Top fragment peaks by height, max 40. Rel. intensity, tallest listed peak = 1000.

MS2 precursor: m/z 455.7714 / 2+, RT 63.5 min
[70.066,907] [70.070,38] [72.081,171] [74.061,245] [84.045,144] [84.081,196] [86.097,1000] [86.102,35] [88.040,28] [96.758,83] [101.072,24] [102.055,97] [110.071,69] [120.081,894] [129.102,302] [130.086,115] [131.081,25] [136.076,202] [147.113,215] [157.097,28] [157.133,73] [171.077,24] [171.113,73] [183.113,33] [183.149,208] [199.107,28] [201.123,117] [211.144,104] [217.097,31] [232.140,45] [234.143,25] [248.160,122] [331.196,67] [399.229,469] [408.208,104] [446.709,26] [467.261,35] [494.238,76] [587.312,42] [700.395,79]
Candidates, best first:
  IPLQQPSK, 0.99
Modifications: none; Elemental formula: C41H71N11O12; Share of listed intensity explained: 60%; Cleavages seen: 6 of 7; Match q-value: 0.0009; Source protein: RanBD1 domain-containing protein (TRIADDRAFT_61646, B3SBK3); Protein positions: 99-106; Order not shown by the fragments: none
Matched peaks: 147.113: y1; 234.143: y2; 331.196: y3; 587.312: y5; 700.395: y6; 399.229: y7(2+); 211.144: b2; 129.102: y1-H2O; 130.086: y1-NH3; 183.149: a2; 467.261: internal PLQQ; 70.066: imm(P); 84.045: imm(Q-NH3); 84.081: imm(K-NH3); 86.097: imm(L/I); 101.072: imm(Q)

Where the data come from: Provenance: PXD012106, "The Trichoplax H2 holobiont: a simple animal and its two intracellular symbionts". This sample is of Trichoplax sp. H2 origin. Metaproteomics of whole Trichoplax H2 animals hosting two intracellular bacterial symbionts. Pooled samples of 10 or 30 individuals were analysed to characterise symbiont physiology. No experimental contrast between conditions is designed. Conditions of this sample: material: whole animals. Proteolysis was carried out with trypsin. Fragmentation was carried out by HCD, with Q Exactive as the instrument.